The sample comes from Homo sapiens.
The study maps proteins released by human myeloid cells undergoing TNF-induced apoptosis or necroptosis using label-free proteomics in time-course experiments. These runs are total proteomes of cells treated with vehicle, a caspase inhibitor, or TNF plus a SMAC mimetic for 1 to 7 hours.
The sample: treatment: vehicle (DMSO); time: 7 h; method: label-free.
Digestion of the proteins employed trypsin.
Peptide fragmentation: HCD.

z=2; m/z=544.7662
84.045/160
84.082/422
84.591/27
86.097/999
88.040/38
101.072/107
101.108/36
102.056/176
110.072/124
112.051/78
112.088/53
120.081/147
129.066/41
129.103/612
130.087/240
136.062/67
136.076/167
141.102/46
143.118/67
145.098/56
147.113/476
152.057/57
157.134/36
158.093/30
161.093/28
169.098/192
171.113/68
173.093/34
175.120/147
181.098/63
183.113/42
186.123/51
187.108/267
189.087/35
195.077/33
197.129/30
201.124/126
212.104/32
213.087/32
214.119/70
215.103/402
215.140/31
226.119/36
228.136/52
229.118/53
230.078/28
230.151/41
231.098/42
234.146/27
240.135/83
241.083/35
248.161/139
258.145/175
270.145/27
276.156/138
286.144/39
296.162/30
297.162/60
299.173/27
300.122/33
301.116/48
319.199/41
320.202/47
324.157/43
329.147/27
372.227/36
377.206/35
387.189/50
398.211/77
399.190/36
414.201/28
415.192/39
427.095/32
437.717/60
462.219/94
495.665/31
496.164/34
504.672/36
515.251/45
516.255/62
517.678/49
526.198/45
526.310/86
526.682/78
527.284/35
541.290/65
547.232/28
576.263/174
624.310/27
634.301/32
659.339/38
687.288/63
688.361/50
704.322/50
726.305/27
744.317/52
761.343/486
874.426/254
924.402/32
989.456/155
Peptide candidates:
* VDLGQNGEEK, 99%
PTMs: none
Molecular formula: C44H73N13O19
Theoretical neutral mass: 1087.5146 Da
Share of listed intensity explained: 62%
Backbone bonds with an ion: 8 of 9
Source protein: CapZ-interacting protein (RCSD1, Q6JBY9)
Location: 58-67
Taxon: Homo sapiens
Precursor neutral mass: 1087.518 Da
Fragment assignments: 86.097 imm(L/I); 129.103 y1-H2O; 761.343 y7; 147.113 y1; 84.082 imm(K-NH3); 215.103 b2; 187.108 a2; 874.426 y8; 130.087 y1-NH3; 102.056 imm(E); 258.145 y2-H2O; 576.263 y5; 84.045 imm(E-H2O); 989.456 y9; 276.156 y2; 201.124 int(DL-CO); 101.072 imm(Q); 462.219 y4; 171.113 int(LG); 143.118 int(LG-CO); 437.717 y8++; 229.118 int(DL); 744.317 y7-NH3; 704.322 y6; 387.189 y3-H2O; 301.116 int(NGE); 88.040 imm(D); 101.108 imm(K); 924.402 b9-H2O; 414.201 int(DLGQ); 299.173 int(LGQ)